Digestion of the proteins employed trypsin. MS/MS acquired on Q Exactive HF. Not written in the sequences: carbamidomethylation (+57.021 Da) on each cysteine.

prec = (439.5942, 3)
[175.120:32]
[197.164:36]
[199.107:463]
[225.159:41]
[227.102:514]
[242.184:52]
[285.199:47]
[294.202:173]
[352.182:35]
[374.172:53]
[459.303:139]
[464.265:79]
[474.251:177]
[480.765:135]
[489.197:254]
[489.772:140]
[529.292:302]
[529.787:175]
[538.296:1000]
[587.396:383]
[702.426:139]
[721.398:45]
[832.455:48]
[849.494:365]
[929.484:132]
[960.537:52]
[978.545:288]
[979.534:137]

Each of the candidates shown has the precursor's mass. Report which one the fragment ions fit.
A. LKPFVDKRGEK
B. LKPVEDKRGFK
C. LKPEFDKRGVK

It's C: LKPEFDKRGVK. Counting the matched b and y ions gives 4 for A, 4 for B and 9 for C.

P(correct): 0.99
Peak identities: y4 at 459.303; y5 +K at 587.396; y5^2 at 294.202; y6 +D at 702.426; y7 +F at 849.494; y8 +E at 978.545; y8^2 at 489.772; y9^2 +P at 538.296; b2 +LK at 242.184; y7-NH3 at 832.455; y8-H2O at 960.537; y8-H2O^2 at 480.765; y9-H2O^2 at 529.292; y9-NH3^2 at 529.787; b2-NH3 at 225.159; internal PE-CO at 199.107; internal PE at 227.102; internal PEF at 374.172; internal PEFD at 489.197